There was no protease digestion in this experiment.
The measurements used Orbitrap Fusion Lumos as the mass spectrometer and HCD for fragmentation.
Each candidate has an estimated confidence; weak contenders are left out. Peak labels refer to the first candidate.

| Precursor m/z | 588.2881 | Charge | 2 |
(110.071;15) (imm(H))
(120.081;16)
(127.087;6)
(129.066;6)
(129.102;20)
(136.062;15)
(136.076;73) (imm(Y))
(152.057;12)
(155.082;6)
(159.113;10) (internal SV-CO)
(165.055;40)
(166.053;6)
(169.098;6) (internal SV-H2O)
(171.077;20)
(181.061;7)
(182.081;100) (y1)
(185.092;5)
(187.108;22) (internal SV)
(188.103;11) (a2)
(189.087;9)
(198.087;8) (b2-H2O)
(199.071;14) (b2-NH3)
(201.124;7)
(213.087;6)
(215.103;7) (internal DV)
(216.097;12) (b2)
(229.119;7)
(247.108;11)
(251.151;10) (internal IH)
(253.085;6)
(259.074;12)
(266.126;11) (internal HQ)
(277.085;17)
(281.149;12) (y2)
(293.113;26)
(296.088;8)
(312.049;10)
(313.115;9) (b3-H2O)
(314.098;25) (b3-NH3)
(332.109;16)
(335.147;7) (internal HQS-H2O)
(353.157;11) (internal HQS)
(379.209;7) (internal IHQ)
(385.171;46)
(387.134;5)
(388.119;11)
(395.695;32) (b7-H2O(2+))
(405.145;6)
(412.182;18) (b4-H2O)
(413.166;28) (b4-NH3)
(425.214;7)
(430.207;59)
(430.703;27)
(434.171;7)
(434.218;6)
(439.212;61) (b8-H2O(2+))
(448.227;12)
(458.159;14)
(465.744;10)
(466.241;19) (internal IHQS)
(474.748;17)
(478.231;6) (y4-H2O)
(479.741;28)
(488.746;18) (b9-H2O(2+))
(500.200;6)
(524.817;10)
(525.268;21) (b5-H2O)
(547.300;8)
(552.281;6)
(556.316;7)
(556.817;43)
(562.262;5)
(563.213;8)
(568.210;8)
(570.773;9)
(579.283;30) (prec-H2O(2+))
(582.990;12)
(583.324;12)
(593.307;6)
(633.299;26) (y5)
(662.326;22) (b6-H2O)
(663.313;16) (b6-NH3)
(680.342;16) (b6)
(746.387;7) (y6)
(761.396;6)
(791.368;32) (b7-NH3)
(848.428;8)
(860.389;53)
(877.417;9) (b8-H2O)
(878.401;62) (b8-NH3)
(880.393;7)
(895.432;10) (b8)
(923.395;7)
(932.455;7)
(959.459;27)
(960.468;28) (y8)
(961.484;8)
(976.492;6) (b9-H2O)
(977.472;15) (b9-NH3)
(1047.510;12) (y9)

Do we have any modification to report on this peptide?
No.

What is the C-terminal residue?
Y = tyrosine.

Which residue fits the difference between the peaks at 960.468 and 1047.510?
A gap of 87.042 fits serine (S), residue mass 87.032.

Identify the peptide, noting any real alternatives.
QSDVIHQSVY
Match confidence: 0.99
Next best: none in contention

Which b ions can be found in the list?
b2, b6 and b8.

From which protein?
Aryl hydrocarbon receptor (AHR, P35869), residues 150 to 159.

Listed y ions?
y1, y2, y5, y6, y8 and y9.